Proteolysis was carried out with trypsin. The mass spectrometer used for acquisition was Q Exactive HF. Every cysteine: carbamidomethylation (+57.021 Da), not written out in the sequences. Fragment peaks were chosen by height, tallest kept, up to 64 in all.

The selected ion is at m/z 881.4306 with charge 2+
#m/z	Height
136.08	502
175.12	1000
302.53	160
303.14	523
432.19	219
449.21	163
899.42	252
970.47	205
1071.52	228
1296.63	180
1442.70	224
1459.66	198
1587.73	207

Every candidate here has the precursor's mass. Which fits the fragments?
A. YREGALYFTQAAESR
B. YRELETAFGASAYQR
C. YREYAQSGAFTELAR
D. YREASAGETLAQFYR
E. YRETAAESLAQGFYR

B = YRELETAFGASAYQR.

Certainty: 99%
Ions assigned:
136.08	imm Y
175.12	y1
303.14	b2-NH3
432.19	b3-NH3
449.21	b3
899.42	y8
970.47	y9
1071.52	y10
1296.63	b12
1442.70	y13
1459.66	b13
1587.73	b14